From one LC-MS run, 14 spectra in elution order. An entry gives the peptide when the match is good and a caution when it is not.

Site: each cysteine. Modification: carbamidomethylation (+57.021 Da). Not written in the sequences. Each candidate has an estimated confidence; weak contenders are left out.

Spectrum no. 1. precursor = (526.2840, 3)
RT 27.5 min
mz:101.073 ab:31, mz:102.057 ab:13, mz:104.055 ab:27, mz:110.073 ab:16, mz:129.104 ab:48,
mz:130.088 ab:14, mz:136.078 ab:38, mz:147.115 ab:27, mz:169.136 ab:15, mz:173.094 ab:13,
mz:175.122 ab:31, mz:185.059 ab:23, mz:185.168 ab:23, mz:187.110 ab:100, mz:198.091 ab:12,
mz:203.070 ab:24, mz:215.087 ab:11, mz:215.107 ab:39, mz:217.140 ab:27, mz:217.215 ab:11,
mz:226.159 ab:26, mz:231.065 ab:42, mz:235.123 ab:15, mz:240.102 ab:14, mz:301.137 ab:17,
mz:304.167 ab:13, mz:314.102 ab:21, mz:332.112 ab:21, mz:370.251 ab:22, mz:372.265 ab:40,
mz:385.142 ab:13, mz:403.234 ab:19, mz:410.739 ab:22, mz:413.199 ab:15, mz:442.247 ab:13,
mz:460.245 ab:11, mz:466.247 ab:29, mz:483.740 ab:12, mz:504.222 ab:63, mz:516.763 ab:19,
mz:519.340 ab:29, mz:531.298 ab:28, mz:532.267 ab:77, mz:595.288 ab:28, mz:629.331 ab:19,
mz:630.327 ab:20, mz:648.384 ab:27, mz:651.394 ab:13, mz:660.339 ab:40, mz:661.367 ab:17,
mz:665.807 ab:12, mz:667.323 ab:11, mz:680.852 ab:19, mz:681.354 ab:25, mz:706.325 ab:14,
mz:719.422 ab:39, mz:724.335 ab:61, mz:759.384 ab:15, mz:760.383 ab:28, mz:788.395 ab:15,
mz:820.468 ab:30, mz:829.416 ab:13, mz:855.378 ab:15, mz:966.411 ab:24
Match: KQIYQQQEQVER
Match probability: 99%
Bond coverage: 8 of 11; Taxon: Carnobacterium divergens
Fragment ions: 175.12 y1, 304.17 y2, 403.23 y3, 531.30 y4, 660.34 y5, 788.40 y6, 370.25 b3, 661.37 b5, 595.29 y9-18^2, 101.07 imm. Q, 102.06 imm. E, 136.08 imm. Y

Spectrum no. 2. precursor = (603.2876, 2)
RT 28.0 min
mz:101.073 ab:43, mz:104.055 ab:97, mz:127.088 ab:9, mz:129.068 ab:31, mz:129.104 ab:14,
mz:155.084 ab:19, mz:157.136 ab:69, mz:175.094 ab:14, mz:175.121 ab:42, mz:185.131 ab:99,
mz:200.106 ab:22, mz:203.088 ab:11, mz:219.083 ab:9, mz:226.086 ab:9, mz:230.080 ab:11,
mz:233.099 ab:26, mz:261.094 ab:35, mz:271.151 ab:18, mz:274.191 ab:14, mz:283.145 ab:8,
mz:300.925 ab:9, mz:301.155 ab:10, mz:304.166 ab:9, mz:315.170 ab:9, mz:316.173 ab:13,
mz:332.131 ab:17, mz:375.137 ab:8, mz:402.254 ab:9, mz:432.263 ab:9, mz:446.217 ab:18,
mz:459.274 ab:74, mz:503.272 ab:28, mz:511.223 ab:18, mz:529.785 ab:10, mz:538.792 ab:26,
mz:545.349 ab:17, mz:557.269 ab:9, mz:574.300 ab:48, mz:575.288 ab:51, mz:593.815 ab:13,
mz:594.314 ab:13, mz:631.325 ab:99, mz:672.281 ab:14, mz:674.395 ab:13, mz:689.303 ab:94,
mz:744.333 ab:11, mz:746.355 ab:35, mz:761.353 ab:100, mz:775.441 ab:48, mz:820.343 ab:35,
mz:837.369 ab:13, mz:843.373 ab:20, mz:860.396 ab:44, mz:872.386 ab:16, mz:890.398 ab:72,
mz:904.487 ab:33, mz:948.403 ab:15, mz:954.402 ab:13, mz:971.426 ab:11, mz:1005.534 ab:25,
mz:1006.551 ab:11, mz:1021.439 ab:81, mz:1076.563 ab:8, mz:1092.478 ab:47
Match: IAMEADGNQEK
Match probability: 99%
Bond coverage: 5 of 10
Fragment ions: 575.29 y5, 761.35 y7, 890.40 y8, 1021.44 y9, 511.22 y9^2, 1092.48 y10, 185.13 b2, 316.17 b3, 129.10 y1-18, 744.33 y7-17, 872.39 y8-18, 157.14 a2, 332.13 AME internal, 101.07 imm. Q, 104.06 imm. M

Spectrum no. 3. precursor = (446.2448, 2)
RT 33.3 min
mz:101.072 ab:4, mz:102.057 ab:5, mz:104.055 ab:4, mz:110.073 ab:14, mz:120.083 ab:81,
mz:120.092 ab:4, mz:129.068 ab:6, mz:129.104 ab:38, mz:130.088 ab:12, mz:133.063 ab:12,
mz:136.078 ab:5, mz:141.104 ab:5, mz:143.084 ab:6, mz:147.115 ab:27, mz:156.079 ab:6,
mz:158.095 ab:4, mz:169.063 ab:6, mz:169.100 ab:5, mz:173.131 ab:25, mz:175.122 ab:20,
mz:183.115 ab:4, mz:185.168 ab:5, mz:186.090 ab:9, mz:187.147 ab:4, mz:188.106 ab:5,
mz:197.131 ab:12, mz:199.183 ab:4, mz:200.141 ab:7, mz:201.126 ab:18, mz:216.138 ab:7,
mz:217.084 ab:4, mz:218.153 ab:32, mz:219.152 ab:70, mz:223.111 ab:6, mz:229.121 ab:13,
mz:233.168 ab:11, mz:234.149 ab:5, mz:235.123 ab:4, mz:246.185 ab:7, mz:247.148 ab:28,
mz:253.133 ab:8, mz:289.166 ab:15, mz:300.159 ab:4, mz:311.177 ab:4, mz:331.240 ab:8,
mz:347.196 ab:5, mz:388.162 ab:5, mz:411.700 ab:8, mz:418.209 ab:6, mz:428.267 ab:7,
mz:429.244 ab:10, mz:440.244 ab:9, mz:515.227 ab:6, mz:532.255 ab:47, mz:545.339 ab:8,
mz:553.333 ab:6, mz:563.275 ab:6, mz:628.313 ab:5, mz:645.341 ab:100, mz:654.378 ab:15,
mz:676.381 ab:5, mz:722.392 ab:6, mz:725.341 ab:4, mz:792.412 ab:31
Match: VFLNENR
Match probability: 99%
Bond coverage: 6 of 6
Fragment ions: 175.12 y1, 289.17 y2, 418.21 y3, 532.26 y4, 645.34 y5, 792.41 y6, 247.15 b2, 158.10 y1-17, 515.23 y4-17, 628.31 y5-17, 219.15 a2, 102.06 imm. E, 120.08 imm. F

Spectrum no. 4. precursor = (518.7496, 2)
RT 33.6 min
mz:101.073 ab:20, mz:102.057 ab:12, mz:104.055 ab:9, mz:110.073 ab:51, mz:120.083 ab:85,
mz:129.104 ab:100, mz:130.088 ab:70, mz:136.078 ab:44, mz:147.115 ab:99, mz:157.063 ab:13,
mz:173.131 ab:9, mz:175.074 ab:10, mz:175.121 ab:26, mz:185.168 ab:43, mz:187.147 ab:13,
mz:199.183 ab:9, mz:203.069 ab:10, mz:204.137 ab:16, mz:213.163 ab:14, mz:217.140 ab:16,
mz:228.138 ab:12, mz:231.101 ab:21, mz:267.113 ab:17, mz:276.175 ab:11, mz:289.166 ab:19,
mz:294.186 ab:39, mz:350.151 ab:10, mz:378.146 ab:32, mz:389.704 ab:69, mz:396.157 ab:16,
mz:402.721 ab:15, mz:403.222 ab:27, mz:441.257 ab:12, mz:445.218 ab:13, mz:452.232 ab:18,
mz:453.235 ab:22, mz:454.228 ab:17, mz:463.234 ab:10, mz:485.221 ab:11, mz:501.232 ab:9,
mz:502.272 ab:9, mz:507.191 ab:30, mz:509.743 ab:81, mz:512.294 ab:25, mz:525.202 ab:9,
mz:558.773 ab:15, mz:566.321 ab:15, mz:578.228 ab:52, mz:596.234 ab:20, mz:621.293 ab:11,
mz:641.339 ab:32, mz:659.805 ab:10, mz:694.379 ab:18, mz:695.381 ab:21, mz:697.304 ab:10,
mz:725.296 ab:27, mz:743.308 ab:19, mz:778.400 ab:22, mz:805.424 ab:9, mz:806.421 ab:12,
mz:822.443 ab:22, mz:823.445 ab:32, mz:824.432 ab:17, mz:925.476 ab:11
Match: EEHEAFFK
Match probability: 99%
Bond coverage: 7 of 7; Taxon: Carnobacterium divergens
Fragment ions: 147.12 y1, 294.19 y2, 441.26 y3, 512.29 y4, 641.34 y5, 778.40 y6, 389.70 y6^2, 454.23 y7^2, 396.16 b3, 525.20 b4, 596.23 b5, 743.31 b6, 129.10 y1-18, 130.09 y1-17, 276.18 y2-18, 445.22 y7-18^2, 378.15 b3-18, 507.19 b4-18, 578.23 b5-18, 725.30 b6-18, 102.06 a1, 231.10 a2, 509.74 precursor-18^2, 267.11 EH internal, 485.22 HEAF internal, 110.07 imm. H, 120.08 imm. F

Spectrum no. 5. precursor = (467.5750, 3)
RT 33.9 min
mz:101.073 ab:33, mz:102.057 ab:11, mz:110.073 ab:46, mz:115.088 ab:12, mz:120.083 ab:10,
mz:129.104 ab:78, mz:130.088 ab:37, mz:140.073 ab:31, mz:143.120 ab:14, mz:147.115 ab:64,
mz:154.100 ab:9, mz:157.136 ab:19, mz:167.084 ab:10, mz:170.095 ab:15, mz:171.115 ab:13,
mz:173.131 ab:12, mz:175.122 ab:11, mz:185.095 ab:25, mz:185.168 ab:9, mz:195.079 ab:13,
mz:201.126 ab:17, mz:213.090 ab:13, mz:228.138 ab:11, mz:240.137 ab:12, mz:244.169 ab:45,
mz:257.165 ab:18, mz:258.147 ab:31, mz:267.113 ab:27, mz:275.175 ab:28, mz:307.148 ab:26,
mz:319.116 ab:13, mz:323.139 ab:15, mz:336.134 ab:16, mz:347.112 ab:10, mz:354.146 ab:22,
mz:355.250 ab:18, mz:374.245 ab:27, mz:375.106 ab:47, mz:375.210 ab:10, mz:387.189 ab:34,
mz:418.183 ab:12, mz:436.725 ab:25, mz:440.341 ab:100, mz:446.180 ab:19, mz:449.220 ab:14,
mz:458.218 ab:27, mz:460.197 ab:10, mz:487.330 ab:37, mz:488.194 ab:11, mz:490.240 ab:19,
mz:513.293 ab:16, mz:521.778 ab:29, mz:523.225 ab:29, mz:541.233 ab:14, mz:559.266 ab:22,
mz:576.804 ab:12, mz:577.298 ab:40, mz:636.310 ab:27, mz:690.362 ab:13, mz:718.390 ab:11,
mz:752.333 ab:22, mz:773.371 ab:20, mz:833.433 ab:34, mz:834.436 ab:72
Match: ETQGLVHISECK
Match probability: 99%
Bond coverage: 7 of 11
Fragment ions: 147.12 y1, 307.15 y2, 523.23 y4, 636.31 y5, 773.37 y6, 387.19 y6^2, 436.73 y7^2, 521.78 y9^2, 129.10 y1-18, 130.09 y1-17, 418.18 y3-18, 576.80 y10-18^2, 577.30 y10-17^2, 213.09 b2-18, 102.06 a1, 101.07 imm. Q, 110.07 imm. H

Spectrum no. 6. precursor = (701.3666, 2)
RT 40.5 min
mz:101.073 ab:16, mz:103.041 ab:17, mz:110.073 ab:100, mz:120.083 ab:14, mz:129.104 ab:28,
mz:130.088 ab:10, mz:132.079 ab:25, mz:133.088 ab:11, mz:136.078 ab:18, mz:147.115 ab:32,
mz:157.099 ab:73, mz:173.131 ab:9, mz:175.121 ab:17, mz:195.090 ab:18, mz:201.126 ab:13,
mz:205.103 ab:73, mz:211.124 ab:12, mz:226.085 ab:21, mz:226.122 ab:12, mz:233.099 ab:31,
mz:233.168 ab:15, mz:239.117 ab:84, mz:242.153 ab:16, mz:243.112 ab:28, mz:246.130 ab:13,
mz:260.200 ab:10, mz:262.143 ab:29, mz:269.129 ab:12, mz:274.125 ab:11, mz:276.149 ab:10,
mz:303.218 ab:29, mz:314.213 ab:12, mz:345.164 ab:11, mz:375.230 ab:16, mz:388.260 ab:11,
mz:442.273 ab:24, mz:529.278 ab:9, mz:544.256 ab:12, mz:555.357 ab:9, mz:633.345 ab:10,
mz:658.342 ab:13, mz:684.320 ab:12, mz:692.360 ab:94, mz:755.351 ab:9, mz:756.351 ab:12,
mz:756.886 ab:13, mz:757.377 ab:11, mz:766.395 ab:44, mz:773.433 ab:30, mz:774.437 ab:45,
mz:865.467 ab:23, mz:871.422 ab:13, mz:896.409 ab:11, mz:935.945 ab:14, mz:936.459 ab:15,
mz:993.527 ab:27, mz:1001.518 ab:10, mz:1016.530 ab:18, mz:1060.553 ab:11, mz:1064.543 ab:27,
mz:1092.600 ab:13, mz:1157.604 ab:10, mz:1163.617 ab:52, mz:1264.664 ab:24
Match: HTVGASEMTLLDK
Match probability: 99%
Bond coverage: 6 of 12
Fragment ions: 147.12 y1, 262.14 y2, 375.23 y3, 1064.54 y10, 1163.62 y11, 1264.66 y12, 239.12 b2, 129.10 y1-18, 130.09 y1-17, 896.41 b9-18, 211.12 a2, 692.36 precursor-18^2, 110.07 imm. H
Further peaks fit a co-eluting peptide: TMENDGYEAVQVGYQDKR (3+, m/z 701.66): 175.12 y1, 233.10 b2, 303.22 y2, 766.40 y6, 865.47 y7, 993.53 y8, 1092.60 y9

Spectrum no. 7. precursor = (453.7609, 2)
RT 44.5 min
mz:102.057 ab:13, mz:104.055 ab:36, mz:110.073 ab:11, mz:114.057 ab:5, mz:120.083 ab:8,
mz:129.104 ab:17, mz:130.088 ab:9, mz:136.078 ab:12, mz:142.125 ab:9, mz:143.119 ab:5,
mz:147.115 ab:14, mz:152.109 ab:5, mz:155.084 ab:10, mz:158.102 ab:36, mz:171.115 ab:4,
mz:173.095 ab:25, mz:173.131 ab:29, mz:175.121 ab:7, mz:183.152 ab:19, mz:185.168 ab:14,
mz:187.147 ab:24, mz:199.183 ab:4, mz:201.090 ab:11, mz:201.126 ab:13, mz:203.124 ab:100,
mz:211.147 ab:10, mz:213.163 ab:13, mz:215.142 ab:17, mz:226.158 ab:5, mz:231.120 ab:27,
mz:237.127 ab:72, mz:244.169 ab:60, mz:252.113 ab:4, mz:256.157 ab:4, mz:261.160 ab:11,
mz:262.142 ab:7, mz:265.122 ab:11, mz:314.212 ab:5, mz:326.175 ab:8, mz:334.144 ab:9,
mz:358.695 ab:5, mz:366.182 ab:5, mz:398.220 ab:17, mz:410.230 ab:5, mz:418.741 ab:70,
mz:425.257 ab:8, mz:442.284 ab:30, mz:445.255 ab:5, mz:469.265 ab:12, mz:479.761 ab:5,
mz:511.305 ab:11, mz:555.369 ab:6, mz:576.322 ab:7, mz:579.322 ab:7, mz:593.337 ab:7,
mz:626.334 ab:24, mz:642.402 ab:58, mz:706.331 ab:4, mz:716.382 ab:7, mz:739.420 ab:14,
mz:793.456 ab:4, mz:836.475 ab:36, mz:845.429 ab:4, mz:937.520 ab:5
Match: TYSLPGLR
Match probability: 98%
Bond coverage: 4 of 7
Fragment ions: 175.12 y1, 442.28 y4, 555.37 y5, 642.40 y6, 265.12 b2, 425.26 y4-17, 334.14 b3-18, 237.13 a2, 136.08 imm. Y

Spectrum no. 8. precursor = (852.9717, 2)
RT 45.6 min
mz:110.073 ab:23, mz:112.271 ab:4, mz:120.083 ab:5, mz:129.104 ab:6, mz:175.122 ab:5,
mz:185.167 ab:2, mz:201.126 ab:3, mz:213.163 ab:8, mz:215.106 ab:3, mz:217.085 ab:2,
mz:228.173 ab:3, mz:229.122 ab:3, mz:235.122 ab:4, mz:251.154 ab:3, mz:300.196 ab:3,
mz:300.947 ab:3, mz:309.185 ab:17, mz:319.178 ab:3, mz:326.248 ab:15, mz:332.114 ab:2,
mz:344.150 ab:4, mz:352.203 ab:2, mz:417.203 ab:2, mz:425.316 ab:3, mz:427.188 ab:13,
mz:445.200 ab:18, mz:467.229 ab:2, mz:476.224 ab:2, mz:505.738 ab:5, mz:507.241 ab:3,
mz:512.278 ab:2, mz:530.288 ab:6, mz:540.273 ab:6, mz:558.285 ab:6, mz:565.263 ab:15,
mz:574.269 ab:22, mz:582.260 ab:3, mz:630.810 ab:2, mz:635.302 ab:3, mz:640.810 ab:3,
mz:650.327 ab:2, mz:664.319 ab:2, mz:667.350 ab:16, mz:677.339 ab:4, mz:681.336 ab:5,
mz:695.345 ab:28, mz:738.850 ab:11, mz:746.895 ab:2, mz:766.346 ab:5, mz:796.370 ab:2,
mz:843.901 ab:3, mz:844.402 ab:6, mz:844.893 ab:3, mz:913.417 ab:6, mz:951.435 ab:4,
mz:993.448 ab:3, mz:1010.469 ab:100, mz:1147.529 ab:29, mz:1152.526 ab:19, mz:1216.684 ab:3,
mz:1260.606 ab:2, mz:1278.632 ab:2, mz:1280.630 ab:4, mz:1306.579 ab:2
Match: VILVKPQTFMNDSGR
Match probability: 90%
Bond coverage: 6 of 14; Taxon: Carnobacterium divergens
Fragment ions: 175.12 y1, 319.18 y3, 1152.53 y10, 1280.63 y11, 640.81 y11^2, 746.90 y13^2, 213.16 b2, 326.25 b3, 425.32 b4, 185.17 a2, 120.08 imm. F
Further peaks fit a co-eluting peptide: LDDTIHPFMQSMNR (2+, m/z 852.91): 229.12 b2, 344.15 b3, 445.20 b4, 507.24 y4, 558.29 b5, 635.30 y5, 695.35 b6, 766.35 y6, 913.42 y7, 1010.47 y8, 1147.53 y9

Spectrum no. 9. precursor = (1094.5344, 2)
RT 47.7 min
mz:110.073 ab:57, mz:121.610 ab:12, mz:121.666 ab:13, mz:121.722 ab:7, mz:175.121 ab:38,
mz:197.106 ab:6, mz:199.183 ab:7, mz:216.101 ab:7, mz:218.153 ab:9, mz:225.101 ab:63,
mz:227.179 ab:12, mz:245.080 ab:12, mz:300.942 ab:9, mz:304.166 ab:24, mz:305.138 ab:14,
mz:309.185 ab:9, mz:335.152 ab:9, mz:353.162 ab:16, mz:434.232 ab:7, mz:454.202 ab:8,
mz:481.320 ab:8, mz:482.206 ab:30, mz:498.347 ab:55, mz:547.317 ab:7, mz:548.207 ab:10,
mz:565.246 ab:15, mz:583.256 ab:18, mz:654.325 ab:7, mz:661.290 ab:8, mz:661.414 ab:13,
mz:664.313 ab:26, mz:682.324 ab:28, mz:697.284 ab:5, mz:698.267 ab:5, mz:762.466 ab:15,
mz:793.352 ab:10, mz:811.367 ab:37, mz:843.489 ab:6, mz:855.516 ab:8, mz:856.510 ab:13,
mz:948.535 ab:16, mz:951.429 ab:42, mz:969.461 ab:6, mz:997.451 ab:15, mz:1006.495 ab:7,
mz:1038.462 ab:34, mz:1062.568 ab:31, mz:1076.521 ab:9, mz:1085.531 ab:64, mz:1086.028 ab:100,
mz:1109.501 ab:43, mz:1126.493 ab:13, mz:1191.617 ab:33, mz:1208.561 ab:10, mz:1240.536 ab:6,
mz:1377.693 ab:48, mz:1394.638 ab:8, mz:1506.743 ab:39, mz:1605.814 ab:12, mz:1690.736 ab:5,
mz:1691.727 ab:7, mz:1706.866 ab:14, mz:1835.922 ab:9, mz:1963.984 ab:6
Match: HSQETVEWENGETYPLIR
Match probability: 99%
Bond coverage: 13 of 17; Taxon: Carnobacterium divergens
Fragment ions: 175.12 y1, 498.35 y4, 661.41 y5, 762.47 y6, 948.54 y8, 1062.57 y9, 1191.62 y10, 1377.69 y11, 1506.74 y12, 1605.81 y13, 1706.87 y14, 1835.92 y15, 225.10 b2, 353.16 b3, 482.21 b4, 583.26 b5, 682.32 b6, 811.37 b7, 997.45 b8, 1126.49 b9, 1240.54 b10, 481.32 y4-17, 335.15 b3-18, 565.25 b5-18, 664.31 b6-18, 793.35 b7-18, 197.11 a2, 654.33 a6, 969.46 a8, 1085.53 precursor-18^2, 1086.03 precursor-17^2, 199.18 LI-28 internal, 216.10 SQ internal, 227.18 LI internal, 110.07 imm. H

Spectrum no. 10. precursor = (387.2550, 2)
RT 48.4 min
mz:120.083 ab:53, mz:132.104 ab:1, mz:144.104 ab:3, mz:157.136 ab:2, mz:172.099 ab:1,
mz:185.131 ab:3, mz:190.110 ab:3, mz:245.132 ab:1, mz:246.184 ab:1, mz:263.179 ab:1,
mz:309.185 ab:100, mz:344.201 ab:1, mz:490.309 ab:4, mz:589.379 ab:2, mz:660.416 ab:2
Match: IAVPFVK
Match probability: 99%
Bond coverage: 4 of 6
Fragment ions: 246.18 y2, 490.31 y4, 589.38 y5, 660.42 y6, 185.13 b2, 157.14 a2, 344.20 VPF internal, 120.08 imm. F

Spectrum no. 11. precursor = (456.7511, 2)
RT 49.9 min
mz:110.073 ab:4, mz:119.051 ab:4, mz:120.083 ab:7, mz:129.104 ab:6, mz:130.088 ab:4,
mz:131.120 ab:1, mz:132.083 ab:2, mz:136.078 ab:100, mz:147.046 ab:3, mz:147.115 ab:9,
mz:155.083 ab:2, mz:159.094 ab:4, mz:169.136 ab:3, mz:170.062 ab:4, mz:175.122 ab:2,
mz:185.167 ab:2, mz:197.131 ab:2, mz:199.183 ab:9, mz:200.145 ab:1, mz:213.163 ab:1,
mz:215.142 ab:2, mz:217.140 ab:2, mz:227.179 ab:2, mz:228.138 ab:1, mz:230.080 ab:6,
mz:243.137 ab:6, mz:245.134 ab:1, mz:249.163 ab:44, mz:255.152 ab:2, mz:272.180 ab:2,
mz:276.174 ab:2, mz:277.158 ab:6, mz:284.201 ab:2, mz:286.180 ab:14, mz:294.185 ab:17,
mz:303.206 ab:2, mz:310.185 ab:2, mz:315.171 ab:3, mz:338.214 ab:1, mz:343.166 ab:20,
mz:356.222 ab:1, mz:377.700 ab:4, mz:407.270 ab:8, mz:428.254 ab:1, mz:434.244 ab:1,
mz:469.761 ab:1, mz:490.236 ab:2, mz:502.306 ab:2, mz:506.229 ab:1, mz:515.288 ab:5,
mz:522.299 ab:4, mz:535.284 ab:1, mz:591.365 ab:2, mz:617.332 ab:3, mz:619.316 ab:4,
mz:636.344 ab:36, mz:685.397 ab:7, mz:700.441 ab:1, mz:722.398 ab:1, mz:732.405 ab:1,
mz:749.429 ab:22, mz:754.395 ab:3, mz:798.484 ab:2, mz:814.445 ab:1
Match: YLNDLFK
Match probability: 99%
Bond coverage: 6 of 6
Fragment ions: 147.12 y1, 294.19 y2, 407.27 y3, 522.30 y4, 636.34 y5, 749.43 y6, 277.16 b2, 506.23 b4, 619.32 b5, 129.10 y1-18, 130.09 y1-17, 276.17 y2-18, 732.41 y6-17, 249.16 a2, 228.14 LN internal, 230.08 ND internal, 343.17 LND internal, 490.24 NDLF internal, 120.08 imm. F, 136.08 imm. Y
Further peaks fit a co-eluting peptide: LLGLPDGVK (2+, m/z 456.29): 227.18 b2, 284.20 b3, 303.21 y3, 515.29 y5, 685.40 y7, 798.48 y8

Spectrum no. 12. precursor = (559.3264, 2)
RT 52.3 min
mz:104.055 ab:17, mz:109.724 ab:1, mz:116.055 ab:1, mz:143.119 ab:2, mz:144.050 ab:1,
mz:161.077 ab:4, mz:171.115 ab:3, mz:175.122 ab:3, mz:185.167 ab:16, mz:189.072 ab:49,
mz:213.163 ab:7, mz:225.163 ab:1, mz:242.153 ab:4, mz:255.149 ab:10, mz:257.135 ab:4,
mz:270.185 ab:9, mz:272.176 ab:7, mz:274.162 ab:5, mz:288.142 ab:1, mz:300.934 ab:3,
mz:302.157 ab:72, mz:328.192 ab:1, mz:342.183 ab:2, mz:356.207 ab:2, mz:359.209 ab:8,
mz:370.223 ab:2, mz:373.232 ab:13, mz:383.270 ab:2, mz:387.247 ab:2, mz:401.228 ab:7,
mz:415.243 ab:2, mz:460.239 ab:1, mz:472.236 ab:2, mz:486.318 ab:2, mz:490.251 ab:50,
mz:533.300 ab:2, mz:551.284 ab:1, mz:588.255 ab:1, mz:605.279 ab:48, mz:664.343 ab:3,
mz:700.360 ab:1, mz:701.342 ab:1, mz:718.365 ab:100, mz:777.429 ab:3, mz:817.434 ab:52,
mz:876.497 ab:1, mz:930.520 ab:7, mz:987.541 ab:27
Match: AGLVIMGLSEK
Match probability: 75%
Fragment ions: 533.30 y5, 664.34 y6, 777.43 y7, 876.50 y8, 242.15 b3, 104.06 imm. M

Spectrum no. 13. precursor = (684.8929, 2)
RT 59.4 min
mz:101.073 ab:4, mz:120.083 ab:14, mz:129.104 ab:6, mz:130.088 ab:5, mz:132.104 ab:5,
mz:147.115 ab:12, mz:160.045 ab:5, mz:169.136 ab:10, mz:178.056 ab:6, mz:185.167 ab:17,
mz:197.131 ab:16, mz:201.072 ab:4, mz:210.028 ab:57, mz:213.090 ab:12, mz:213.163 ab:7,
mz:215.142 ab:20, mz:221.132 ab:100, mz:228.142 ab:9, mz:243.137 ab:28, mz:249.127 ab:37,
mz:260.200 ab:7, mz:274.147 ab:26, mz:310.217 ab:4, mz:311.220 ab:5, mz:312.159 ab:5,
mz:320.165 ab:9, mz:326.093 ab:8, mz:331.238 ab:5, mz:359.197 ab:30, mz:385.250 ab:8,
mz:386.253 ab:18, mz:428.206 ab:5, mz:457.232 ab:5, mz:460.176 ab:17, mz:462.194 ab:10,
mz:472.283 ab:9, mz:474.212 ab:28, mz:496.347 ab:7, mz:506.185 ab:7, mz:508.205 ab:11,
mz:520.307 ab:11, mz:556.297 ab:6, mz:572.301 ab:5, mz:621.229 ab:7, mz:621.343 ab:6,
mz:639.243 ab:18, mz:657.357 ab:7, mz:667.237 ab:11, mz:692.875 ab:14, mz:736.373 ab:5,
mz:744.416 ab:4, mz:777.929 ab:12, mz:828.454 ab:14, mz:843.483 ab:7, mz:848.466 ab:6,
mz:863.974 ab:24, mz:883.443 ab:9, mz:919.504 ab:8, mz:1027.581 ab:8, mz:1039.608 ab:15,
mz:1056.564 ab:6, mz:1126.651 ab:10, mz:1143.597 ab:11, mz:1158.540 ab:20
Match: LEVDLDLVIPDK
Match probability: 90%
Bond coverage: 6 of 11; Taxon: Carnobacterium divergens
Fragment ions: 147.12 y1, 359.20 y3, 472.28 y4, 1027.58 y9, 1126.65 y10, 243.14 b2, 457.23 b4, 129.10 y1-18, 130.09 y1-17, 215.14 a2
Further peaks fit a co-eluting peptide: VLGSMFDGIEFR (2+, m/z 685.85): 213.16 b2, 621.34 y5, 736.37 y6, 883.44 y7, 1158.54 y10

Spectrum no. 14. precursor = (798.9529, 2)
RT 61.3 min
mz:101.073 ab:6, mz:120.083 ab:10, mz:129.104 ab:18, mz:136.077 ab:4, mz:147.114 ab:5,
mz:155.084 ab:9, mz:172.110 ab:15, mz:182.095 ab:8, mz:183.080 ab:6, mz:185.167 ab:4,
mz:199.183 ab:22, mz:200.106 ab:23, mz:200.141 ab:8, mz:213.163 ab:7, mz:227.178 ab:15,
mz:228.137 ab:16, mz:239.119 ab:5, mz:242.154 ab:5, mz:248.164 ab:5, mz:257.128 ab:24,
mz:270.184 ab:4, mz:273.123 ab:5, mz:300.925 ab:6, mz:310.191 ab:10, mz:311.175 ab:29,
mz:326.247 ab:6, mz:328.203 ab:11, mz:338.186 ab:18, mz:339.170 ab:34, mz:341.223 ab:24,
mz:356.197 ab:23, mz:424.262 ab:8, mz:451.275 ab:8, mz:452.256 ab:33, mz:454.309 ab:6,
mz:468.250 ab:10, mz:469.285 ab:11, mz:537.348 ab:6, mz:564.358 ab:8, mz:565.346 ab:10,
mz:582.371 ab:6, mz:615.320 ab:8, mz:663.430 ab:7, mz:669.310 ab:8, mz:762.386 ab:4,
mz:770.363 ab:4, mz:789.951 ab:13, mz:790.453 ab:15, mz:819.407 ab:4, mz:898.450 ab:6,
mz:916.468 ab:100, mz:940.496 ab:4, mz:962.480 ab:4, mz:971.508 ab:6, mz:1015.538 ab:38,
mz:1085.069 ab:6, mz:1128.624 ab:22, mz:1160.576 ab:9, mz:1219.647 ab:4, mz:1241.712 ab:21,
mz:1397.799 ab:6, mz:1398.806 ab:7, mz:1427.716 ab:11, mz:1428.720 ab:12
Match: QAGVLIVPGFFGYTK
Match probability: 99%
Bond coverage: 12 of 14
Fragment ions: 147.11 y1, 248.16 y2, 468.25 y4, 615.32 y5, 762.39 y6, 819.41 y7, 916.47 y8, 1015.54 y9, 1128.62 y10, 1241.71 y11, 1397.80 y13, 200.11 b2, 257.13 b3, 356.20 b4, 469.29 b5, 582.37 b6, 129.10 y1-18, 898.45 y8-18, 182.10 b2-18, 183.08 b2-17, 239.12 b3-18, 338.19 b4-18, 339.17 b4-17, 451.28 b5-18, 452.26 b5-17, 564.36 b6-18, 565.35 b6-17, 663.43 b7-18, 101.07 a1, 172.11 a2, 328.20 a4, 789.95 precursor-18^2, 155.08 PG internal, 185.17 VL-28 internal, 199.18 LI-28 internal, 213.16 VL internal, 227.18 LI internal, 228.14 AGV internal, 270.18 GVL internal, 326.25 VLI internal, 341.22 AGVL internal, 669.31 PGFFGY internal, 120.08 imm. F, 136.08 imm. Y, 790.45 precursor-18^2 iso1, 1398.81 y13 iso1

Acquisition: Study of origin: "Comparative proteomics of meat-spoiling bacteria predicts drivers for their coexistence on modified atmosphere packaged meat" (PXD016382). Experimental condition: material: bacterial cells; medium: meat simulation medium; time: exponential growth phase. Digestion enzyme: trypsin. Precursors were fragmented using HCD; instrument: Q Exactive HF-X.